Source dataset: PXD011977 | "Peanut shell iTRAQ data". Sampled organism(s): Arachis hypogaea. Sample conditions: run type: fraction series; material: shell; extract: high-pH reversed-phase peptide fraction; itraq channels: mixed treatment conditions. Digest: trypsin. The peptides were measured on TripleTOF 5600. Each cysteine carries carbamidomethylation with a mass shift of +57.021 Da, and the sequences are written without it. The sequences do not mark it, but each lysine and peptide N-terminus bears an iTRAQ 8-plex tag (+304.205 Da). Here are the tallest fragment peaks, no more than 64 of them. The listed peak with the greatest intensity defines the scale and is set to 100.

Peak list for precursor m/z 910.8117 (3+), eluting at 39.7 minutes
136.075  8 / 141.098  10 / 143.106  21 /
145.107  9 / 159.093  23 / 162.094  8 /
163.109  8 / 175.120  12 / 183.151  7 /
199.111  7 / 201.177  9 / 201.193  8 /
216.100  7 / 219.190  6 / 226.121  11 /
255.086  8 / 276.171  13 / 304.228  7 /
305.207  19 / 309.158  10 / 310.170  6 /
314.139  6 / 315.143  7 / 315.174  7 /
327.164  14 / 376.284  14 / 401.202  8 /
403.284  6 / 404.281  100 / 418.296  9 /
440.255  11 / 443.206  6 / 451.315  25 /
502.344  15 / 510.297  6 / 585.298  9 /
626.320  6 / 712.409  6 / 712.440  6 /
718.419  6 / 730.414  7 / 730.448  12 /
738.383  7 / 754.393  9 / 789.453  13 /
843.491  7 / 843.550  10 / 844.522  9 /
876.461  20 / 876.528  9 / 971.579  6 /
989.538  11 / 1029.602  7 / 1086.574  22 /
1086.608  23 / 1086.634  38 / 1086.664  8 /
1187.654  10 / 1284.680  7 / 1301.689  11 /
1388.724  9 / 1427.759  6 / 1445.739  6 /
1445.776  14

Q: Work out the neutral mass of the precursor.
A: Mass (neutral) 2729.413 Da, computed as (m/z − 1.00728) × 3.

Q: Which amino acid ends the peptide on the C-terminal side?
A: Arginine, written R.

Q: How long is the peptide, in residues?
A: 22 residues.

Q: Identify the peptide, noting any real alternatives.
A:
- VPQTIWQQGSNTPLSASEIITR: almost certain, 99%

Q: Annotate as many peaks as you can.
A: 175.120: y1 | 276.171: y2 | 502.344: y4 | 718.419: y6 | 789.453: y7 | 876.461: y8 | 989.538: y9 | 1086.608: y10 | 1187.654: y11 | 1301.689: y12 | 1388.724: y13 | 1445.776: y14 | 404.281: b1 | 730.448: b4 | 843.550: b5 | 1029.602: b6 | 971.579: y9-H2O | 1284.680: y12-NH3 | 1427.759: y14-H2O | 712.440: b4-H2O | 376.284: a1 | 199.111: internal TP | 216.100: internal NT | 226.121: internal PQ | 309.158: internal PQT-H2O | 315.143: internal WQ | 327.164: internal PQT | 401.202: internal ASEI | 440.255: internal PQTI | 443.206: internal WQQ | 585.298: internal PLSASE | 754.393: internal PQTIWQ | 159.093: imm W

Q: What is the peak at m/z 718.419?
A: The identity of the m/z 718.419 peak is y6: the last 6 residues (SEIITR), charge 1+.

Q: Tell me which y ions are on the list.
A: y1, y2, y4, y6, y7, y8, y9, y10, y11, y12, y13 and y14.

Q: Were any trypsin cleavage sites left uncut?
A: None.

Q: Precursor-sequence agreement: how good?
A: Expected m/z 910.8291; deviation -19.1 ppm.